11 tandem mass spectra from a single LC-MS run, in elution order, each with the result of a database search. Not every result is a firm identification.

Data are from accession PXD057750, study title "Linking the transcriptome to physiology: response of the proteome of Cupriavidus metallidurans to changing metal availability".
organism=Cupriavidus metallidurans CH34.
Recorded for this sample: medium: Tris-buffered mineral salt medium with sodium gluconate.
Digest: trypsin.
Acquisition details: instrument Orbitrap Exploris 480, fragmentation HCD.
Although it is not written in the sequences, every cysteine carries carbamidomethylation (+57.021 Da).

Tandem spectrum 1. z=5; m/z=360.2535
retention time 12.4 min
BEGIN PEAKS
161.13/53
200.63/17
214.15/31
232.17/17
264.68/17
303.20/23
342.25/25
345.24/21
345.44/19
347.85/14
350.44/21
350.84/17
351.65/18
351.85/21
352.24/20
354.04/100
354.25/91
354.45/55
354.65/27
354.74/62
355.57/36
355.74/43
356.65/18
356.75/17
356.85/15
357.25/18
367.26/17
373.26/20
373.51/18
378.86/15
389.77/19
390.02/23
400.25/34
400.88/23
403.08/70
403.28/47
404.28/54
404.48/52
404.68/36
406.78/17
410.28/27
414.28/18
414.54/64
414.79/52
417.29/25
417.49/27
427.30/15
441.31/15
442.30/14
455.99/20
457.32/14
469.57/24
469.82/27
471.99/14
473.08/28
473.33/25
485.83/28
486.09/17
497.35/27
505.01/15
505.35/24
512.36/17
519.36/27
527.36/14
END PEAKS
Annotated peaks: nothing assigned
Proposed peptide: unknown
Precursor neutral mass: 1796.231 Da

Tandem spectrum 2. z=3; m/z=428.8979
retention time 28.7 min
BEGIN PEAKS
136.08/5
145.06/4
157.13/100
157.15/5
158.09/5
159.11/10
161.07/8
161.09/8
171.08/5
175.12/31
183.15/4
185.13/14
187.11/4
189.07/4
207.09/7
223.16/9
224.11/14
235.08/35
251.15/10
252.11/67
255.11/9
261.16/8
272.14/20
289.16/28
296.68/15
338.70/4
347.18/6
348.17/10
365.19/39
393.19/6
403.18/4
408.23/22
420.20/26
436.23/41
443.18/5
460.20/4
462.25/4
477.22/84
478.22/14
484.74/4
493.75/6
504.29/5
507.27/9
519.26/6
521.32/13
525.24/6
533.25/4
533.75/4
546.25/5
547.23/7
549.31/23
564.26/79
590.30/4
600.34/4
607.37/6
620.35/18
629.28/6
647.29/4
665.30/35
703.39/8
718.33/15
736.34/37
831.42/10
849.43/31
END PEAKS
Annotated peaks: nothing assigned
Proposed peptide: no peptide assigned
Precursor neutral mass: 1283.672 Da

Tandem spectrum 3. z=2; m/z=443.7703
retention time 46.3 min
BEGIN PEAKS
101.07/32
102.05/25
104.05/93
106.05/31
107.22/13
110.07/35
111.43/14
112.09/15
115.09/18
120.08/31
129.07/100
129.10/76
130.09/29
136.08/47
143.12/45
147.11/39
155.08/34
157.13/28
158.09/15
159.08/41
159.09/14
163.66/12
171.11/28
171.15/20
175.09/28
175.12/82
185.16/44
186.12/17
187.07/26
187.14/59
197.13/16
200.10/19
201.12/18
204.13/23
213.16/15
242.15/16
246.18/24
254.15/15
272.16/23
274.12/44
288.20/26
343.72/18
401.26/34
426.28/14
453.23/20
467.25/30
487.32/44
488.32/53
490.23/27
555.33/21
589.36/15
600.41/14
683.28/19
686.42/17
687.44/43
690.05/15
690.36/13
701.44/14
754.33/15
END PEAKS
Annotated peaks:
  147.11 y1
  246.18 y2
  487.32 y5
  600.41 y6
  687.44 y7
  129.07 b2
  200.10 b3
  129.10 y1-H2O
  130.09 y1-NH3
  101.07 a2
Proposed peptide: AGASLAAVVK
Estimated probability: 85%
Alternatives: none in contention
Molecular formula: C39H71N11O12; Species: Cupriavidus metallidurans; Precursor neutral mass: 885.526 Da; Residues the ladder does not order: A1-G2, A6-V8

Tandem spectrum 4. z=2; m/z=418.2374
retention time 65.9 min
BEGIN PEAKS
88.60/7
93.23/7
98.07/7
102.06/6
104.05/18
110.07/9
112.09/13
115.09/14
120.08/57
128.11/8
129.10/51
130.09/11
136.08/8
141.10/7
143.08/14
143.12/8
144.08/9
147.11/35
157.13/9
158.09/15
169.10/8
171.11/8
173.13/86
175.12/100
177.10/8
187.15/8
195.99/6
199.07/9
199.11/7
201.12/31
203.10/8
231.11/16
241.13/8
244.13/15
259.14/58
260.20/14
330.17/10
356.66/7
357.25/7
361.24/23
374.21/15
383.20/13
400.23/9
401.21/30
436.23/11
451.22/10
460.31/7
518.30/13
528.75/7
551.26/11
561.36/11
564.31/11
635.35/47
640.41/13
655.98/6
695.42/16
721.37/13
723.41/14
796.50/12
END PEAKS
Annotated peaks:
  175.12 y1
  564.31 y4
  635.35 y5
  201.12 b2
  158.09 y1-NH3
  173.13 a2
  102.06 imm. E
  112.09 imm. R-NH3
  120.08 imm. F
Proposed peptide: SIALFER
Estimated probability: 55%
Alternatives: none in contention
Precursor neutral mass: 834.460 Da

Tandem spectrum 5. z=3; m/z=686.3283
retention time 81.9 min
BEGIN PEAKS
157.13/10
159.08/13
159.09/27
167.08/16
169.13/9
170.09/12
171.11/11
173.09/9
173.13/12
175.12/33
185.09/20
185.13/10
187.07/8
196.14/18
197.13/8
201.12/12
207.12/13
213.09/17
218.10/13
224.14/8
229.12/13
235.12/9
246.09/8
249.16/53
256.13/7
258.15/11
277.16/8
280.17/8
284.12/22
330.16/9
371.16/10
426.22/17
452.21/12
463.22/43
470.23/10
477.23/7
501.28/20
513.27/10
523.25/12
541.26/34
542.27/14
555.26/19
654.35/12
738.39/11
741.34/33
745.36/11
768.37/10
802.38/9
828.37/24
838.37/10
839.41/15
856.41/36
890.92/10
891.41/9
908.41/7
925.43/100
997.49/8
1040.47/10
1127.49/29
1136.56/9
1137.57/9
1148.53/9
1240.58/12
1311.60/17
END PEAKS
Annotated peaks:
  839.41 y7
  997.49 y9
  229.12 b2
  330.16 b3
  201.12 a2
Proposed peptide: IDTVAANGSSGSGTGFFFGHK
Estimated probability: 60%
Alternatives: none in contention
Precursor neutral mass: 2055.963 Da

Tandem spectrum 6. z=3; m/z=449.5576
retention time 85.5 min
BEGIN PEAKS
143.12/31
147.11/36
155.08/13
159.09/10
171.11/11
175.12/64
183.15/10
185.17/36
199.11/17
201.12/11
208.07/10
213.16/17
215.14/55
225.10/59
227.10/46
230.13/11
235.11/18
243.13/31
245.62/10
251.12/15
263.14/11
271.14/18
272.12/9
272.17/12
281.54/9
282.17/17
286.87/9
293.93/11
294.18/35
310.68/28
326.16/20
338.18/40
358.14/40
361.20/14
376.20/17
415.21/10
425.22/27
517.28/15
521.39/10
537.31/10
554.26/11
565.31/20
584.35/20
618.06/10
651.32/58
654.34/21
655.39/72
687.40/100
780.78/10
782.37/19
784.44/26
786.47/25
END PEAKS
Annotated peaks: nothing assigned
Proposed peptide: not identified
Precursor neutral mass: 1345.651 Da

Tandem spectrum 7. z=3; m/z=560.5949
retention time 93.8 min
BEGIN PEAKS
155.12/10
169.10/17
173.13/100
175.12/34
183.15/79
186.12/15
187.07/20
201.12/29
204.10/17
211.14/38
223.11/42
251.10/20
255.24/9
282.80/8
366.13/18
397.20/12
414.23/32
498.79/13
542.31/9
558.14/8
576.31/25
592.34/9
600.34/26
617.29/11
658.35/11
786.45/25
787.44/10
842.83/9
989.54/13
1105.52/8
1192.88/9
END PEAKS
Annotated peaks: nothing assigned
Proposed peptide: no confident match
Precursor neutral mass: 1678.763 Da

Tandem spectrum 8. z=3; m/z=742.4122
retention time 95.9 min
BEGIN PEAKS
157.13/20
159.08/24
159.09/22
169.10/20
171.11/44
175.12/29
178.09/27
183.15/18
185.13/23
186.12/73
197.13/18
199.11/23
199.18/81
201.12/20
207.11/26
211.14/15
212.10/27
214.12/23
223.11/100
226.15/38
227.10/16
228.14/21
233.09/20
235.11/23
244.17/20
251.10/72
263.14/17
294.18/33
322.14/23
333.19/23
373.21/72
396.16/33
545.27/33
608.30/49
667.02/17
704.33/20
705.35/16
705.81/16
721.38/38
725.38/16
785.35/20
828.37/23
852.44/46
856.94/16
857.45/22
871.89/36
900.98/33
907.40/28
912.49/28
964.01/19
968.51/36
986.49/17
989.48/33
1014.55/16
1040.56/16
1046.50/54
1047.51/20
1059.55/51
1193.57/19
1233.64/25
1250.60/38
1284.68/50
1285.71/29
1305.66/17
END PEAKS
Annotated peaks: nothing assigned
Proposed peptide: none found
Precursor neutral mass: 2224.215 Da

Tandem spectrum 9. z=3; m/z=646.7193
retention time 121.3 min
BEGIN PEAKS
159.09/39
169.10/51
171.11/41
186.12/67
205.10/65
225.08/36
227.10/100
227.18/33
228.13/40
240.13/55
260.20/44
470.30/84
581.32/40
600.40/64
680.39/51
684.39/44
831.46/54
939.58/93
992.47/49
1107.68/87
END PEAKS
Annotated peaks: nothing assigned
Proposed peptide: unknown
Precursor neutral mass: 1937.136 Da

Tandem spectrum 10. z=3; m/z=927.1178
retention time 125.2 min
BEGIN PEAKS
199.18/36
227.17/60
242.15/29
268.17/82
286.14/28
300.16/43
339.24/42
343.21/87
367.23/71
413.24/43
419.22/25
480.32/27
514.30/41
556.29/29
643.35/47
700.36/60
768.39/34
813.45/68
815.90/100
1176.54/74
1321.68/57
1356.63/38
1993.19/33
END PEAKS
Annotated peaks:
  343.21 y3
  1176.54 y12
  815.90 y16++
  227.17 b2
  413.24 b4
  643.35 b6
  199.18 a2
  286.14 int(ADV)
  300.16 int(LAD)
Proposed peptide: ILADVMVYDEPPLFPHADGSPGDPAR
Estimated probability: 60%
Alternatives: none in contention
Precursor neutral mass: 2778.332 Da

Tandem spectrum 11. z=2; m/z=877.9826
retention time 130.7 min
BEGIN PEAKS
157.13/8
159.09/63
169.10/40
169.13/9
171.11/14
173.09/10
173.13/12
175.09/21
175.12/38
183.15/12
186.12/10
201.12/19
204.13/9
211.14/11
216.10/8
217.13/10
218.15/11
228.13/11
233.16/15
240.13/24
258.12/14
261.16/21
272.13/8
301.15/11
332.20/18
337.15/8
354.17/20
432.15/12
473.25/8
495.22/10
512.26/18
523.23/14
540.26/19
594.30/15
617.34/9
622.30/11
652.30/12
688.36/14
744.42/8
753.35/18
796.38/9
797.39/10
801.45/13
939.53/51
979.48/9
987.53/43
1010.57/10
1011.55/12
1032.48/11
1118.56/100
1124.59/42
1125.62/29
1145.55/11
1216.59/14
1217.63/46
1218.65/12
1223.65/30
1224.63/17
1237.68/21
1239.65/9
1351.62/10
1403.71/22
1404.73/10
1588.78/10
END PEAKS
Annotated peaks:
  175.12 y1
  939.53 y9
  1010.57 y10
  1124.59 y11
  1237.68 y12
  261.16 b2
  332.20 b3
  233.16 a2
  159.09 imm. W
Proposed peptide: FLAWINAPSGEAPLIR
Estimated probability: 90%
Alternatives: none in contention
Molecular formula: C83H127N21O21; Species: Cupriavidus metallidurans; Precursor neutral mass: 1753.951 Da; Residues the ladder does not order: F1-L2, P8-I15